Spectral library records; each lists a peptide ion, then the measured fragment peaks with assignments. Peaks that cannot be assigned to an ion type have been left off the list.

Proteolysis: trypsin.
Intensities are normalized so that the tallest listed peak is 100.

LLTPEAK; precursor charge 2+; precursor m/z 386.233
129.102,7 y1-H2O; 147.111,4 y1; 199.179,41 a2; 218.147,11 y2; 227.101,5 internal PE; 227.173,27 b2; 298.138,5 internal PEA; 328.222,5 b3;
329.180,6 y3-H2O; 347.190,4 y3; 399.187,4 internal TPEA; 444.246,36 y4; 527.285,9 y5-H2O; 545.295,100 y5; 640.359,7 y6-H2O; 658.374,17 y6;
771.459,22 parent
Estimated confidence: firm, 99%

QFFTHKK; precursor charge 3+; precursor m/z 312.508
74.060,8 y1 2+; 84.044,22 imm Q-NH3; 84.081,36 imm K-NH3; 101.071,4 a1; 110.071,22 imm H; 120.081,100 imm F; 129.102,26 y1-H2O; 130.086,16 y1-NH3;
147.113,14 y1; 206.637,3 y3 2+; 239.114,8 internal TH; 248.155,4 y4-H2O 2+; 257.161,6 y4 2+; 258.123,6 b2-H2O; 266.161,10 internal HK; 275.207,9 y2;
306.504,6 parent-H2O 3+; 330.695,7 y5 2+; 367.209,3 internal THK; 412.266,8 y3; 513.315,7 y4
Estimated confidence: firm, 99%